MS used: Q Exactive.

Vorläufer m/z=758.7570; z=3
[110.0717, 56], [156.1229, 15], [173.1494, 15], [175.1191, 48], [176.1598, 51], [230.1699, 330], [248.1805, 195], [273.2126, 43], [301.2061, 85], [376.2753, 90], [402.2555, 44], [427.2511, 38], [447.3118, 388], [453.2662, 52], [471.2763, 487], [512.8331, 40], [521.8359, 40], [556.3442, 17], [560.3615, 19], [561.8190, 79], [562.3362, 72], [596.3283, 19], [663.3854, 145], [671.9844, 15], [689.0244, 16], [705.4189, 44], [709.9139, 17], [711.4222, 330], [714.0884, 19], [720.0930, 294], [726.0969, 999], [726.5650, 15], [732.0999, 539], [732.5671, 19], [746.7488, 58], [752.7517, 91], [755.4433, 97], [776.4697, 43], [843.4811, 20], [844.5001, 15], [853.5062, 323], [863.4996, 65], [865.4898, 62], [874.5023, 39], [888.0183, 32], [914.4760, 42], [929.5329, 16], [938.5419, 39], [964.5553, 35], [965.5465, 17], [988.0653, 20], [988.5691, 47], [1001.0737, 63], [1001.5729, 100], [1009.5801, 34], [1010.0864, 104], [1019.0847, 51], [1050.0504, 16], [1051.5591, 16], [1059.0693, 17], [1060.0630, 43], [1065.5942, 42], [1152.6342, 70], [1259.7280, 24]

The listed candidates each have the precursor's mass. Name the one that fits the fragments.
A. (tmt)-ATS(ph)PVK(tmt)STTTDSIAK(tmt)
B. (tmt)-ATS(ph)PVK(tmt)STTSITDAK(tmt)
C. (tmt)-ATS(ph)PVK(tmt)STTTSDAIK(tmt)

Answer: B
Count of matched b and y ions: 12 for A, 15 for B and 10 for C.

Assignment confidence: high
Peaks accounted for: whole tag (230.1699), a1 (273.2126), b1 (301.2061), y1 (376.2753), b2 (402.2555), y2 (447.3118), b3-H3PO4 (471.2763), b6-H3PO4^2 (512.8331), b7-H3PO4^2 (556.3442), b6^2 (561.8190), y3 (562.3362), b7-H2O^2 (596.3283), y4 (663.3854), precursor-H3PO4^3 (726.0969), precursor-H2O^3 (752.7517), y10^2 (755.4433), y5 (776.4697), y12-H2O^2 (844.5001), y12^2 (853.5062), y6 (863.4996), b13-H3PO4^2 (865.4898), y13-H3PO4^2 (888.0183), b13^2 (914.4760), y14-H3PO4^2 (938.5419), y7 (964.5553), y7 M+1 (965.5465), y8 (1065.5942), y9 (1152.6342)